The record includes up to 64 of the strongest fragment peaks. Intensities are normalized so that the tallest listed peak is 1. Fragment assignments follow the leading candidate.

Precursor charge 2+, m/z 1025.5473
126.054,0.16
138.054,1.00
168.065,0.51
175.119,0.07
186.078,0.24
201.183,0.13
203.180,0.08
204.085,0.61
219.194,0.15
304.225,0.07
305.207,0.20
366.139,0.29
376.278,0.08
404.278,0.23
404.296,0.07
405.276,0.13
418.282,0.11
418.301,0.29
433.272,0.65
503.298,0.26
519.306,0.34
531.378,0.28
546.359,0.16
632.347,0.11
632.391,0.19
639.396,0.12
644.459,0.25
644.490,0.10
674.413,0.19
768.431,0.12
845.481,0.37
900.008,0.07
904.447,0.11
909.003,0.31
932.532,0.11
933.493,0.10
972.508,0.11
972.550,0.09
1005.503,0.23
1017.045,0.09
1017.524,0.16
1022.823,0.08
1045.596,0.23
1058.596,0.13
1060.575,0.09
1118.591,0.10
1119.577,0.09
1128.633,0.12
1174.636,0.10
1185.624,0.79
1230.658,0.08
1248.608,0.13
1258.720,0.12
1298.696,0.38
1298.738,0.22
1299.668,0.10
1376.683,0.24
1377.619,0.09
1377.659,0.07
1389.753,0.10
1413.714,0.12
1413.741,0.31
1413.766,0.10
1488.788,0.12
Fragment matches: 175.119 -> y1 | 503.298 -> y5 | 632.347 -> y6 | 904.447 -> y9 | 1005.503 -> y10 | 1118.591 -> y11 | 1376.683 -> y13 | 433.272 -> b1 | 546.359 -> b2 | 674.413 -> b3 | 1045.596 -> b6 | 1128.633 -> b7-H2O | 1185.624 -> b8-H2O | 1299.668 -> b9-H2O | 405.276 -> a1 | 1017.045 -> prec-NH3(2+)
Best match: [iTRAQ8plex]-QIQEEITGNTEALSGR - 0.99
Mods: an iTRAQ 8-plex tag on the N-terminus
Theoretical neutral mass: 2049.0645 Da
Share of listed intensity explained: 28%
Measured neutral mass: 2049.080 Da
Order not fixed by the main ion series: G8-T10, A12-G15

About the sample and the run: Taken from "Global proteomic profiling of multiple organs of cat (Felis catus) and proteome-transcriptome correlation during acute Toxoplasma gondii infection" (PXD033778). Derived from Felis catus. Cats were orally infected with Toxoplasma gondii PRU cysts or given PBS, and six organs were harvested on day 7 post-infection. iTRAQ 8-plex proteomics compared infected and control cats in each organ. Digestion was done with trypsin. Acquisition was done on TripleTOF 5600.